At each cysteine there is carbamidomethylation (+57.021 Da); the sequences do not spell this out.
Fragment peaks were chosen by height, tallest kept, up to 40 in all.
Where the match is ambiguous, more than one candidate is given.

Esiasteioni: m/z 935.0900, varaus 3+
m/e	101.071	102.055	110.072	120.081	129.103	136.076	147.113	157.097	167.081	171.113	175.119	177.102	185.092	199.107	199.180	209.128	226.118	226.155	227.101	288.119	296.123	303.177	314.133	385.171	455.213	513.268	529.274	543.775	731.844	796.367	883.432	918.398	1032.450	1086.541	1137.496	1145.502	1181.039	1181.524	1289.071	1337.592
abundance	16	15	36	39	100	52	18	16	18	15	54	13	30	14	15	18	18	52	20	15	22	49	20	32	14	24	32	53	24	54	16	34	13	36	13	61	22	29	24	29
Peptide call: KPSEAPELDEDEGFGDWSQRPEQR at M+1 (strong)
Modified residues: none; Theoretical neutral mass: 2801.2529 Da; Matched intensity: 73%; Organism: Homo sapiens; Order not fixed by the main ion series: E4-A5, P6-E7, L8-D9, E10-D11, G13-D16, W17-R20, P21-E22
What each peak is:
101.071 imm Q
102.055 imm E
120.081 imm F
157.097 b(3)²⁺
167.081 internal PS-H2O
175.119 y(1)
185.092 internal PS
199.107 internal PE-CO
209.128 b(2)-NH3
226.155 b(2)
227.101 internal PE
288.119 internal SEA
296.123 internal PSE-H2O
303.177 y(2)
314.133 internal PSE
385.171 internal PSEA
455.213 internal PELD
513.268 b(5)
529.274 y(4)
543.775 y(8)²⁺
731.844 y(12)²⁺
796.367 y(13)²⁺
883.432 y(7)-NH3
918.398 y(15)²⁺
1032.450 y(17)²⁺
1086.541 y(8)
1137.496 b(20)²⁺
1145.502 y(19)²⁺
1289.071 y(22)²⁺
1337.592 y(23)²⁺

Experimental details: Material from Homo sapiens was analysed. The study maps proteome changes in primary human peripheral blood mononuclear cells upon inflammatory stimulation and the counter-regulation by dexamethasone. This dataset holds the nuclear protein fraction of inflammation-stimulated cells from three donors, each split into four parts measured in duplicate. Sample conditions: material: peripheral blood mononuclear cells; treatment: inflammatory stimulation; extract: nuclear proteins; method: Q Exactive LC-MS/MS. Fragmentation technique: HCD.